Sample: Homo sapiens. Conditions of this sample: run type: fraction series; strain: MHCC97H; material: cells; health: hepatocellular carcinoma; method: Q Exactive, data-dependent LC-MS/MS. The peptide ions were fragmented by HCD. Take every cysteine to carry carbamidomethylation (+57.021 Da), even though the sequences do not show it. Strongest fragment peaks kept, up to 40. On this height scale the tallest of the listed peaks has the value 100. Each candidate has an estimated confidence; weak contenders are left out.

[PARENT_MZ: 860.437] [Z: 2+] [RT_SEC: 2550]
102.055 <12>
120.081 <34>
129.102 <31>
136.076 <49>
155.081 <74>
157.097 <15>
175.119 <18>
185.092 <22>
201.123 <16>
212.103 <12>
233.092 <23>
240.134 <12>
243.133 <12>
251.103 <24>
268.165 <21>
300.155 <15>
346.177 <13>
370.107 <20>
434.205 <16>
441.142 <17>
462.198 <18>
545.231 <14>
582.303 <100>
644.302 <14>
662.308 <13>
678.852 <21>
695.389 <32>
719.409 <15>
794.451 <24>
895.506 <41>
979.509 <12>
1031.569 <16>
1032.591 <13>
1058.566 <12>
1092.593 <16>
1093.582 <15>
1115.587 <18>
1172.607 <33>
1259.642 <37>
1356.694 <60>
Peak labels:
- imm F, 120.081
- imm Y, 136.076
- internal PS-CO, 157.097
- y1, 175.119
- internal PS, 185.092
- internal SL, 201.123
- b2-H2O, 233.092
- b2, 251.103
- b3-H2O, 346.177
- internal PSGGY, 462.198
- y4, 582.303
- b7-H2O, 644.302
- b7, 662.308
- y12²⁺, 678.852
- y5, 695.389
- y6, 794.451
- y7, 895.506
- y8, 1058.566
- y9, 1115.587
- y10, 1172.607
- y11, 1259.642
- y12, 1356.694
Assignment: YSLPSGGYTVIPFYR (very strong, 99%)
Modifications: none | Neutral mass: 1718.859 Da